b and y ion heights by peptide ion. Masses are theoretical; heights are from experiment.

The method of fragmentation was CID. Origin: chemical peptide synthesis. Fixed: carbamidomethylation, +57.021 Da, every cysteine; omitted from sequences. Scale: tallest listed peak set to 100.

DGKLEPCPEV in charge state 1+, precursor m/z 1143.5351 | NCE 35
344.182	22	y3
414.235	2	b4
504.212	9	y4
543.277	17	b5
601.265	100	y5
640.330	3	b6
730.308	6	y6
800.361	45	b7
843.392	6	y7
897.413	2	b8
971.487	12	y8
1026.456	30	b9
1028.508	58	y9

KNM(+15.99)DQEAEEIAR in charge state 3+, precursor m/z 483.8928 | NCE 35
175.119	16	y1
243.145	1	b2
244.645	5	y4 2+
246.156	40	y2
309.166	11	y5 2+
317.137	10	b5 2+
344.685	28	y6 2+
359.240	62	y3
381.658	47	b6 2+
390.181	5	b3
409.206	13	y7 2+
417.177	67	b7 2+
473.235	37	y8 2+
488.283	14	y4
505.208	6	b4
530.749	2	y9 2+
546.219	67	b9 2+
602.761	33	b10 2+
604.267	6	y10 2+
617.325	100	y5
633.266	16	b5
638.280	14	b11 2+
661.288	2	y11 2+
688.362	33	y6
762.309	38	b6
817.405	10	y7
833.346	13	b7
962.388	5	b8
1091.431	3	b9

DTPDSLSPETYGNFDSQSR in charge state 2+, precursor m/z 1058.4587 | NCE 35
477.242	8	y4
516.194	2	b5
592.269	7	y5
629.278	7	b6
700.807	2	y12 2+
716.310	19	b7
739.337	6	y6
744.323	3	y13 2+
844.382	4	y15 2+
853.380	5	y7
910.401	35	y8
942.405	9	b9
950.421	100	y17 2+
1000.945	4	y18 2+
1043.453	5	b10
1073.465	14	y9
1174.512	12	y10
1206.516	11	b11
1263.538	2	b12
1303.555	2	y11
1377.580	2	b13
1400.608	88	y12
1487.640	45	y13
1524.649	3	b14
1600.724	3	y14
1639.676	2	b15
1687.756	2	y15
1854.766	1	b17

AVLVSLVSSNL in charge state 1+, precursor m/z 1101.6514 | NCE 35
383.265	4	b4
470.297	5	b5
519.277	4	y5
583.381	65	b6
632.361	3	y6
682.450	100	b7
719.393	7	y7
769.482	42	b8
818.462	6	y8
856.514	20	b9
931.546	10	y9
970.557	44	b10

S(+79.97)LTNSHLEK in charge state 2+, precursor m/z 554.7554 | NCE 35
263.653	7	y4 2+
276.155	30	y2
281.090	14	b2
364.190	3	y6 2+
382.137	8	b3
389.239	26	y3
414.714	74	y7 2+
417.181	4	b7 2+
471.256	100	y8 2+
496.180	18	b4
526.298	83	y4
583.212	7	b5
613.330	33	y5
720.271	13	b6
727.373	45	y6
828.421	63	y7
833.355	22	b7
962.398	29	b8

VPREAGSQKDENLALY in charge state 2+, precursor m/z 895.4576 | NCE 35
353.230	2	b3
482.272	4	b4
534.775	4	b10 2+
553.309	9	b5
593.329	5	y5
599.297	3	b11 2+
610.331	6	b6
654.825	6	y12 2+
656.318	13	b12 2+
697.363	7	b7
712.860	39	b13 2+
719.346	1	y13 2+
722.372	4	y6
748.379	47	b14 2+
797.397	12	y14 2+
804.921	100	b15 2+
825.421	22	b8
837.399	3	y7
845.923	6	y15 2+
953.516	21	b9
965.494	4	y8
1068.543	25	b10
1093.552	1	y9
1180.584	3	y10
1197.586	14	b11
1237.606	2	y11
1308.643	3	y12
1311.629	6	b12
1424.713	4	b13
1437.686	2	y13
1495.750	2	b14